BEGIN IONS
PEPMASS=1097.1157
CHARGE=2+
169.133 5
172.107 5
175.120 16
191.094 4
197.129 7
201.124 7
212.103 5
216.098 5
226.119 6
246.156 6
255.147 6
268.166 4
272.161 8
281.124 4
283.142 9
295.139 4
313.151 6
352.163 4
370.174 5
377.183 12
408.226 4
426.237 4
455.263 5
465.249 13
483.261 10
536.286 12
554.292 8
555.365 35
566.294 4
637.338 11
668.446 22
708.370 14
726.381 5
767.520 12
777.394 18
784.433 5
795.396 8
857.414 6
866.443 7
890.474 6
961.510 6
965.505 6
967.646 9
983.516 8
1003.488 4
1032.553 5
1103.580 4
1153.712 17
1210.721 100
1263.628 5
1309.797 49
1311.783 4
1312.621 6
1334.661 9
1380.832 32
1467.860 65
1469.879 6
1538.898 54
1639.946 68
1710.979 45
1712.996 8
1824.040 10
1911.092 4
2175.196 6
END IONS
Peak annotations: 175.120 is y1, 201.124 is int(SL), 212.103 is b3, 216.098 is int(GAS), 226.119 is int(PGA), 246.156 is y2, 255.147 is a4, 272.161 is int(ASL), 283.142 is b4, 313.151 is int(PGAS), 352.163 is b5-H2O, 370.174 is b5, 426.237 is int(PGASL), 455.263 is a6, 465.249 is b6-H2O, 483.261 is b6, 536.286 is b7-H2O, 554.292 is b7, 555.365 is y5, 637.338 is b8-H2O, 668.446 is y6, 708.370 is b9-H2O, 726.381 is b9, 767.520 is y7, 795.396 is b10-H2O, 866.443 is b11-H2O, 965.505 is b12-H2O, 967.646 is y9, 983.516 is b12, 1153.712 is y11, 1210.721 is y12, 1309.797 is y13, 1380.832 is y14, 1467.860 is y15, 1538.898 is y16, 1639.946 is y17, 1710.979 is y18, 1824.040 is y19, 1911.092 is y20
Best hit: GPGASLATASAVGGETVVLPLVAR [0.99]
Calculated monoisotopic mass: 2192.2165 Da
Mass error: +0.2 ppm
Share of listed intensity explained: 82%
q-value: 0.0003
Protein's organism: Streptomyces rimosus

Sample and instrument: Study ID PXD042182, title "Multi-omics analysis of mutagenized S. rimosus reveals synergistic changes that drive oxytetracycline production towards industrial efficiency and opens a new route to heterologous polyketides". Taxon: Streptomyces rimosus subsp. rimosus. Conditions of this sample: material: cells. The protein sample was treated with trypsin for digestion. MS instrument: Q Exactive HF. Peaks come from MaxQuant's processed lists, in which most multiply charged fragments are given as 1+.